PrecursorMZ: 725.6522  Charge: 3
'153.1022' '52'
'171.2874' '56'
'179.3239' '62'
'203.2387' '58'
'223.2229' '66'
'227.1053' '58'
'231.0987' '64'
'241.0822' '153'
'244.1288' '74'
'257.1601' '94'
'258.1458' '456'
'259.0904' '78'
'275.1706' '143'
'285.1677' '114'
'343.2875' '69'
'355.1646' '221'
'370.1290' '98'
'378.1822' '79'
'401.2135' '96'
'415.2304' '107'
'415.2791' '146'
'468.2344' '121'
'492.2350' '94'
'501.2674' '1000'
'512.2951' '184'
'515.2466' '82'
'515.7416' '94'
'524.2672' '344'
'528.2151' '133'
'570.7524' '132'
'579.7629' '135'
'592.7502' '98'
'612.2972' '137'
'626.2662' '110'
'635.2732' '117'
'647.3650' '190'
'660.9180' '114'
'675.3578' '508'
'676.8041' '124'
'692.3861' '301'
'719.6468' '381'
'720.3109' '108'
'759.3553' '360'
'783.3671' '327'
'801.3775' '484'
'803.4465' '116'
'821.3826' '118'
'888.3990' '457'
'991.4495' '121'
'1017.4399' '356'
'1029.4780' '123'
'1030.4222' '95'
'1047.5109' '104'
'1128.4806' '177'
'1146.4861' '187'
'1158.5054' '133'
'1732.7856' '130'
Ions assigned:
- 501.2674: y4
- 801.3775: b6
- 888.3990: y7
- 258.1458: y2-NH3
- 719.6468: precursor-H2O(3+)
- 759.3553: y6
- 1017.4399: y8
- 783.3671: b6-H2O
- 355.1646: int PEQ
- 1146.4861: y9
- 1128.4806: y9-H2O
- 241.0822: b2-H2O
- 275.1706: y2
- 612.2972: y5-H2O
- 579.7629: b9(2+)
- 1158.5054: b9
- 570.7524: b9-H2O(2+)
- 1029.4780: b8
- 635.2732: b10-H2O(2+)
- 257.1601: y2-H2O
- 515.2466: b8(2+)
- 259.0904: b2
- 231.0987: a2
- 227.1053: int EP
Call: EEKREEPMEEEEEPEQK (confidence 99%)
Calculated mass: 2173.9321 Da; Intensity explained: 58%; Bond coverage: 8 of 16; Observed mass: 2173.935 Da

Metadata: The sample comes from Homo sapiens. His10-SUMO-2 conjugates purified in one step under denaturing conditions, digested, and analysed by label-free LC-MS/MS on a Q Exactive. The protein sample was treated with trypsin for digestion. The method of fragmentation was HCD.